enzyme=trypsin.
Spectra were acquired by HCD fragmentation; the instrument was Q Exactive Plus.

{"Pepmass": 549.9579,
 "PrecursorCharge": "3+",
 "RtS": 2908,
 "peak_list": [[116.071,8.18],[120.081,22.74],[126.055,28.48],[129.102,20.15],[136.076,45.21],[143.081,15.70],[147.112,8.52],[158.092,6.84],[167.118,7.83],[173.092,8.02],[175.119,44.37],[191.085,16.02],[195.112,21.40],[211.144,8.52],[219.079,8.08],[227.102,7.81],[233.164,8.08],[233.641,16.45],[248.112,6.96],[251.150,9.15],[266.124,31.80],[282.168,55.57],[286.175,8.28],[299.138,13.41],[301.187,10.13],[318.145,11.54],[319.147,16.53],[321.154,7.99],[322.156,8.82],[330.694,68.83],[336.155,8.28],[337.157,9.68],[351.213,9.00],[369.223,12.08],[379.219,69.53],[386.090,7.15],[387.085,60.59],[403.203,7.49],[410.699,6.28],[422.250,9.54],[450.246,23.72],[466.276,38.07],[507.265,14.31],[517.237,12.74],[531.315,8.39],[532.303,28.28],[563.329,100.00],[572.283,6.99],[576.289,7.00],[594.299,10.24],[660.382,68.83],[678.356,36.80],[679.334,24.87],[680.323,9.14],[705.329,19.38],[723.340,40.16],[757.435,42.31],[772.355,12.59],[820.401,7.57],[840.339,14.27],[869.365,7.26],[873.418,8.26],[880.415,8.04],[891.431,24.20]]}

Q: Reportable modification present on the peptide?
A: No, there is none to report.

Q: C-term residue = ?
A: R, arginine.

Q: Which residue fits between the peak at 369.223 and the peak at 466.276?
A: The residue matching the gap of 97.053 is proline (P), residue mass 97.053.

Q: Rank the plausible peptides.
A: AGHLAGSEPAPPPPPPR
Estimated probability: 99%
Other candidates: none close

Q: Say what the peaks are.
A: 175.119 -> y1, 369.223 -> y3, 466.276 -> y4, 233.641 -> y4(2+), 563.329 -> y5, 282.168 -> y5(2+), 660.382 -> y6, 330.694 -> y6(2+), 757.435 -> y7, 379.219 -> y7(2+), 266.124 -> b3, 450.246 -> b5, 507.265 -> b6, 594.299 -> b7, 723.340 -> b8, 820.401 -> b9, 410.699 -> b9(2+), 891.431 -> b10, 158.092 -> y1-17, 351.213 -> y3-18, 248.112 -> b3-18, 576.289 -> b7-18, 705.329 -> b8-18, 873.418 -> b10-18, 422.250 -> a5, 167.118 -> internal PP-28, 195.112 -> internal PP, 227.102 -> internal EP, 251.150 -> internal HL

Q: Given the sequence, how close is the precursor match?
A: Expected m/z 549.9582; deviation -0.6 ppm.